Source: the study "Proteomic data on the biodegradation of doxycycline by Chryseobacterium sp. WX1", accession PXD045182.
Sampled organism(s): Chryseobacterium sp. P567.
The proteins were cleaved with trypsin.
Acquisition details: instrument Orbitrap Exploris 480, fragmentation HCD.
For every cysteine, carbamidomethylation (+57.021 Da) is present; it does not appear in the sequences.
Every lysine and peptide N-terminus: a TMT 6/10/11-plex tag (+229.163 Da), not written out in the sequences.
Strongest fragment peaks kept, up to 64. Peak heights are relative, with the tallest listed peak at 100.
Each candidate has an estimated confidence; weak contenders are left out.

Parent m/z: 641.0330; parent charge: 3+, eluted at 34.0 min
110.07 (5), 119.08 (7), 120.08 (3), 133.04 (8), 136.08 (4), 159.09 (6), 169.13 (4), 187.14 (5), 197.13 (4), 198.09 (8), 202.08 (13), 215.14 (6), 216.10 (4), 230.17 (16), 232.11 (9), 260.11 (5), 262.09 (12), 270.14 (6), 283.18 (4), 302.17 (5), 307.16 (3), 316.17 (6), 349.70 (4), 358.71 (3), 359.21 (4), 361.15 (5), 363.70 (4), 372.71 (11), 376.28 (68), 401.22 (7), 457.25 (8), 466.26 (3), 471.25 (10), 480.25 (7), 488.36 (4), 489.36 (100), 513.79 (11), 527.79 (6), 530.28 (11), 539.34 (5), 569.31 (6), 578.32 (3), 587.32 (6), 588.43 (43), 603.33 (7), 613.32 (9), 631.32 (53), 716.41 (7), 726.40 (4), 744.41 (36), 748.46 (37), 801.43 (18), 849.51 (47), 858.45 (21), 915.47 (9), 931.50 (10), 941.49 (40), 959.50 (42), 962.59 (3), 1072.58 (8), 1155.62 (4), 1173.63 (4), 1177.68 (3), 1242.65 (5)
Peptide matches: {"EGNTIGGTITCVIK": "99%"}
Modified residues: only the fixed ones | Share of listed intensity explained: 79% | Order not shown by the fragments: G2-N3
Annotated peaks: 133.04 is Imm-C(cam), 187.14 is int. TI-CO, 197.13 is int. TI-H2O, 198.09 is int. NT-H2O, 215.14 is int. TI, 216.10 is int. NT, 230.17 is tag ion, 232.11 is int. CV-CO, 260.11 is int. CV, 262.09 is int. TC, 359.21 is b1, 361.15 is int. TCV, 376.28 is y1, 489.36 is y2, 530.28 is b3, 588.43 is y3, 603.33 is a4, 613.32 is b4-H2O, 631.32 is b4, 716.41 is a5, 726.40 is b5-H2O, 744.41 is b5, 748.46 is y4, 801.43 is b6, 849.51 is y5, 858.45 is b7, 931.50 is a8, 941.49 is b8-H2O, 959.50 is b8, 962.59 is y6, 1072.58 is b9, 1155.62 is b10-H2O, 1173.63 is b10, 1177.68 is y9